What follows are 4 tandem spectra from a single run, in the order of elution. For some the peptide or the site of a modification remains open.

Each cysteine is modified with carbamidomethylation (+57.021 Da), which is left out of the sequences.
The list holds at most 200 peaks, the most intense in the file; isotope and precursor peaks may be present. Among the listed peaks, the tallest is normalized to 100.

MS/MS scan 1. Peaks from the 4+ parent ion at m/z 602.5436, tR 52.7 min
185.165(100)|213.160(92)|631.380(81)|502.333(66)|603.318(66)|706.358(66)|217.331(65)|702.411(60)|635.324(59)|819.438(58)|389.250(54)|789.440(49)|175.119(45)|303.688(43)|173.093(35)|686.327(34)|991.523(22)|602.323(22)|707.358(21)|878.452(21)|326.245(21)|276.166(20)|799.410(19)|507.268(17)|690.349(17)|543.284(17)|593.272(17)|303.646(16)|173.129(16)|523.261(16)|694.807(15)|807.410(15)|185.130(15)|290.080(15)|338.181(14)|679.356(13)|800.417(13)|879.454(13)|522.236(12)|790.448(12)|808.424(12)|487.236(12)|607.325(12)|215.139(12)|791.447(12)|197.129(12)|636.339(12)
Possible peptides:
- SLHNAYLKN[+0.9840]GECETSAELLTR	90%
Fragment ions:
m/z 173.129: a2
m/z 175.119: y1
m/z 276.166: y2
m/z 338.181: b3
m/z 389.250: y3
m/z 502.333: y4
m/z 523.261: b5
m/z 631.380: y5
m/z 686.327: b6
m/z 694.807: b12++
m/z 702.411: y6
m/z 789.440: y7
m/z 790.448: y7 isotope
m/z 791.447: y7 2nd isotope
m/z 799.410: b7
m/z 800.417: b7 isotope

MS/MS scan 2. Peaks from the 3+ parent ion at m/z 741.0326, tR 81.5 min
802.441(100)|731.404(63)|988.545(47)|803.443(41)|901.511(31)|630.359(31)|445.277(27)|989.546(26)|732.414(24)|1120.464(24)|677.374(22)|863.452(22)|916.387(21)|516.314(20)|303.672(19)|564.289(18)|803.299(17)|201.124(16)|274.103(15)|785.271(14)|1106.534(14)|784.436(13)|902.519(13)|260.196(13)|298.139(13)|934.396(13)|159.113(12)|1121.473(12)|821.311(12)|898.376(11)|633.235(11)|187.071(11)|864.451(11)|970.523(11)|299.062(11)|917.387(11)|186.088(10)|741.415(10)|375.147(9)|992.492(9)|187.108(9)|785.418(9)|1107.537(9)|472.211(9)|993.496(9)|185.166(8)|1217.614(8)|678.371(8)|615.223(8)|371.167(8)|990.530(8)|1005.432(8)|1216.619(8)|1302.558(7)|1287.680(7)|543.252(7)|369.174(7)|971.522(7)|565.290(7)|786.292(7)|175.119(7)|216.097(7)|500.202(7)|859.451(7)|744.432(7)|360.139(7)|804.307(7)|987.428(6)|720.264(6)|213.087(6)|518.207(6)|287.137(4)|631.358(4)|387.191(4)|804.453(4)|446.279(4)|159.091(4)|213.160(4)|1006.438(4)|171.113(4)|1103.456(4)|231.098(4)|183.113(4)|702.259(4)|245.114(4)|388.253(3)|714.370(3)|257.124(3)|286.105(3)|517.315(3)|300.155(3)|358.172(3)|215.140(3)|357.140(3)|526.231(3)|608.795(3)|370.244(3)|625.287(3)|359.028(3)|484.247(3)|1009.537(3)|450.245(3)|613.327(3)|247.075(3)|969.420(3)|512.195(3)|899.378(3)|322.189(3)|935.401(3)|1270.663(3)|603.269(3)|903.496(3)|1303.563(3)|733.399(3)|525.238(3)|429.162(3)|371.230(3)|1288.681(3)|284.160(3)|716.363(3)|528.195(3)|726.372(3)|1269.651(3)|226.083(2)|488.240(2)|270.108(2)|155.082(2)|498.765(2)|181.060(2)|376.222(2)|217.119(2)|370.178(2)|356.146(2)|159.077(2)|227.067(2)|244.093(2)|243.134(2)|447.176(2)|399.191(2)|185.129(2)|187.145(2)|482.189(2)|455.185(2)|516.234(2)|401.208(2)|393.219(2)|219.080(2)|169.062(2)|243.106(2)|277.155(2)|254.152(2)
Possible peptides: not identified

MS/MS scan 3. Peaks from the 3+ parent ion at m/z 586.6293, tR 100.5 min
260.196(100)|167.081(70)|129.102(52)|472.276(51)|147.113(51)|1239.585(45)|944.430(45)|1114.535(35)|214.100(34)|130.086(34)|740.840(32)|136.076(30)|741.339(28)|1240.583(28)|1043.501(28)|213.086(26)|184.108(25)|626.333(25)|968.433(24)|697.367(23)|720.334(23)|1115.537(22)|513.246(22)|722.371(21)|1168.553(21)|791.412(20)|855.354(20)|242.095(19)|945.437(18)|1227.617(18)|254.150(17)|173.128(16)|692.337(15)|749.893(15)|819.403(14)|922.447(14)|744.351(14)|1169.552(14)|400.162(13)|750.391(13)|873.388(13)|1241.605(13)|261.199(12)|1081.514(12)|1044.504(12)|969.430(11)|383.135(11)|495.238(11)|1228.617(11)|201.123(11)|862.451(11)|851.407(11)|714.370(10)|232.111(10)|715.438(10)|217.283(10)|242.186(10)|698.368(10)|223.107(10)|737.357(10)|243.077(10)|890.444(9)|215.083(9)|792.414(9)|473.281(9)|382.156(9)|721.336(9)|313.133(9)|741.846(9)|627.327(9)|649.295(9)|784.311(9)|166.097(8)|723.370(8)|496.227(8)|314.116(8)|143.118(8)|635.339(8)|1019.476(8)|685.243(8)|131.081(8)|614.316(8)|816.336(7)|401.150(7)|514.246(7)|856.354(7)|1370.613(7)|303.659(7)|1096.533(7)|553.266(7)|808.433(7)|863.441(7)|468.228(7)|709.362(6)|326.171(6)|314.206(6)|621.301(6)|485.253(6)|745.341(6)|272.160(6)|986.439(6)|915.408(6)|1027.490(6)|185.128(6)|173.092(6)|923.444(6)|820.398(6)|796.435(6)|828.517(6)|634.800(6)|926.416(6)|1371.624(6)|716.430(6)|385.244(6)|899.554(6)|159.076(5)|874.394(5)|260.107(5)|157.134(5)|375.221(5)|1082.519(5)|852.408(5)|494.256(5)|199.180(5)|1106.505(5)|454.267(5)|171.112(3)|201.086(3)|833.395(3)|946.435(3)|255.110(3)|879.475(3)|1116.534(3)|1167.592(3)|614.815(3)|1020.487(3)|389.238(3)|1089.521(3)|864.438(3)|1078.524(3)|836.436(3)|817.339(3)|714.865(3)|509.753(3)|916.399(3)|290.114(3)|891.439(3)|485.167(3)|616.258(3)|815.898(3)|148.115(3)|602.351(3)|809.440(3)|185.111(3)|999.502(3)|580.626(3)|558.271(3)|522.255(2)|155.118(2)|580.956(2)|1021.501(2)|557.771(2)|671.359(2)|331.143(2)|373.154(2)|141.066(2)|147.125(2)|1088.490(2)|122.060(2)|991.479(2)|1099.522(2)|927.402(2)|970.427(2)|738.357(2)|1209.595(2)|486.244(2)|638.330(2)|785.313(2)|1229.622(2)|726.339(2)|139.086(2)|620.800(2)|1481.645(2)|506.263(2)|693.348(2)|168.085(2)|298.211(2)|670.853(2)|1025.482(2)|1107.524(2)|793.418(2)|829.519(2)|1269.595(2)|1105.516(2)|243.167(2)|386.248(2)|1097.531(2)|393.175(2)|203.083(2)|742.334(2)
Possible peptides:
- QMASILAVAESYPDLK, carrying a sodium ion in place of a proton (+21.982 Da) at an undetermined site	90%
Fragment ions:
m/z 129.102: y1-H2O
m/z 130.086: y1-NH3
m/z 131.081: int. AS-CO
m/z 136.076: Imm-Y
m/z 141.066: int. AS-H2O
m/z 143.118: int. AV-CO
m/z 147.113: y1
m/z 148.115: y1 isotope
m/z 157.134: int. LA-CO
m/z 159.076: int. AS
m/z 171.112: int. AV
m/z 173.128: int. SI-CO
m/z 185.128: int. LA
m/z 201.123: int. SI
m/z 203.083: int. MA
m/z 213.086: int. PD
m/z 232.111: a2
m/z 242.095: b2-H2O
m/z 242.186: y2-H2O
m/z 243.077: b2-NH3
m/z 243.167: y2-NH3
m/z 254.150: int. ASI-H2O
m/z 260.107: b2
m/z 260.196: y2
m/z 261.199: y2 isotope
m/z 272.160: int. ASI
m/z 290.114: int. MAS
m/z 298.211: int. ILA
m/z 313.133: b3-H2O
m/z 314.116: b3-NH3
m/z 314.206: int. SIL
m/z 326.171: int. PDL
m/z 331.143: b3
m/z 375.221: y3
m/z 385.244: int. ASIL
m/z 386.248: int. ASIL isotope
m/z 393.175: int. AVAE[+21.9819]
m/z 400.162: b4-H2O
m/z 401.150: b4-NH3
m/z 454.267: y4-H2O
m/z 472.276: y4
m/z 473.281: y4 isotope
m/z 513.246: b5-H2O
m/z 514.246: b5-H2O isotope
m/z 522.255: y9++
m/z 557.771: y10++
m/z 558.271: y10++ isotope
m/z 580.626: p-H2O+++
m/z 580.956: p-H2O+++ isotope
m/z 614.316: y11++
m/z 614.815: y11++ isotope
m/z 626.333: b6-H2O
m/z 635.339: y5
m/z 670.853: y12++
m/z 671.359: y12++ isotope
m/z 697.367: b7-H2O
m/z 698.368: b7-H2O isotope
m/z 714.370: y13++
m/z 714.865: y13++ isotope
m/z 722.371: y6
m/z 723.370: y6 isotope
m/z 749.893: y14++
m/z 750.391: y14++ isotope
m/z 796.435: b8-H2O
m/z 873.388: y7
m/z 874.394: y7 isotope
m/z 926.416: y8-H2O
m/z 927.402: y8-NH3
m/z 944.430: y8
m/z 945.437: y8 isotope
m/z 946.435: y8 2nd isotope
m/z 1019.476: b10-NH3
m/z 1020.487: b10-NH3 isotope
m/z 1025.482: y9-H2O
m/z 1043.501: y9
m/z 1044.504: y9 isotope
m/z 1096.533: y10-H2O
m/z 1097.531: y10-H2O isotope
m/z 1106.505: b11-NH3
m/z 1114.535: y10
m/z 1115.537: y10 isotope
m/z 1116.534: y10 2nd isotope
m/z 1227.617: y11
m/z 1228.617: y11 isotope
m/z 1229.622: y11 2nd isotope
m/z 1481.645: b14-NH3

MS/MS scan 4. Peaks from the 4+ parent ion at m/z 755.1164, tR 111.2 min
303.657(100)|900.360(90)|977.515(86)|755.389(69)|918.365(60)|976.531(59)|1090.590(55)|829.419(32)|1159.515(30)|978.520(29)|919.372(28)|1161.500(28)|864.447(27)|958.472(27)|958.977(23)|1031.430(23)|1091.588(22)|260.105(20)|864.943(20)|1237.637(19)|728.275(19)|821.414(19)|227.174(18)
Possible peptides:
- ENMHYAATLAGMAFSNAFLGIN[+0.9840]HSLAHK	45%
Fragment ions:
m/z 260.105: int. AGM
m/z 728.275: b6-H2O
m/z 864.447: y16++
m/z 864.943: y16++ isotope
m/z 900.360: b8-H2O
m/z 918.365: b8
m/z 919.372: b8 isotope
m/z 958.472: y18++
m/z 958.977: y18++ isotope
m/z 977.515: y9
m/z 978.520: y9 isotope
m/z 1090.590: y10
m/z 1091.588: y10 isotope
m/z 1159.515: b11

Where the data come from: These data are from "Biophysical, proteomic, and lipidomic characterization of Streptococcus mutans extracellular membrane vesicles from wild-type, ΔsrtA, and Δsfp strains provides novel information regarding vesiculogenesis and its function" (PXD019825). Material from Streptococcus mutans serotype C was analysed. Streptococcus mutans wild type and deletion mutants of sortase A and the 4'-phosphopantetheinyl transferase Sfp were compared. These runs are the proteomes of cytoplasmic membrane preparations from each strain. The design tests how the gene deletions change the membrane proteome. Proteins were cut into peptides with trypsin. Analysis was carried out on Q Exactive HF.